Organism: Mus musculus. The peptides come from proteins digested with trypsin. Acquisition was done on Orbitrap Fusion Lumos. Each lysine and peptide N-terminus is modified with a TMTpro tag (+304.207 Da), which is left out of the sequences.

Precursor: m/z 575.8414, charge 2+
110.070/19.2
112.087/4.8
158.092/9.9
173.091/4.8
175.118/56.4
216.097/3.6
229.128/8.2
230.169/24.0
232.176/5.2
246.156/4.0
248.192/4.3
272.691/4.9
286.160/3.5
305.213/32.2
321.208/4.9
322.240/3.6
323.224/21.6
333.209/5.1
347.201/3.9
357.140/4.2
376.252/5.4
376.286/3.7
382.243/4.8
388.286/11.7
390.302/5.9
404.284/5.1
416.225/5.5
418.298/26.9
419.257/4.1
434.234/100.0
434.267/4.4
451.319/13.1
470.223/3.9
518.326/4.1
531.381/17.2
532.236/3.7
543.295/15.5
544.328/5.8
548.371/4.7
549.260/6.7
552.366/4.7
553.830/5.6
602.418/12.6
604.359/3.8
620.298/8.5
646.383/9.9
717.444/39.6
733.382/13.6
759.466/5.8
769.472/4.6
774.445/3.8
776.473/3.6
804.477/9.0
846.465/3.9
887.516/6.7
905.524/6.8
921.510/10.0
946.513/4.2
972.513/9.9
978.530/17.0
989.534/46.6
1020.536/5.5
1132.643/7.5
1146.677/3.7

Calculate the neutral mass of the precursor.
The neutral mass is 1149.668 Da, from (m/z − 1.00728) × 2.

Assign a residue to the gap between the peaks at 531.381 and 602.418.
The spacing comes out at 71.037. That corresponds to alanine (A), residue mass 71.037.

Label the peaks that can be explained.
m/z 175.118: y1
m/z 246.156: y2
m/z 347.201: y3
m/z 434.234: y4
m/z 549.260: y5
m/z 620.298: y6
m/z 733.382: y7
m/z 418.298: b1
m/z 531.381: b2
m/z 602.418: b3
m/z 717.444: b4
m/z 804.477: b5
m/z 905.524: b6
m/z 158.092: y1-NH3
m/z 229.128: y2-NH3
m/z 416.225: y4-H2O
m/z 532.236: y5-NH3
m/z 887.516: b6-H2O
m/z 390.302: a1
m/z 173.091: internal-TA
m/z 112.087: immonium R-NH3
m/z 305.213: intact tag

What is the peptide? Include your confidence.
LLADSTAR
Certainty: 99%

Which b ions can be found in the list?
b1, b2, b3, b4, b5 and b6.

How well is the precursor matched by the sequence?
m/z calculated: 575.8412. Resulting error: +0.4 ppm.

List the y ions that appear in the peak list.
y1, y2, y3, y4, y5, y6 and y7.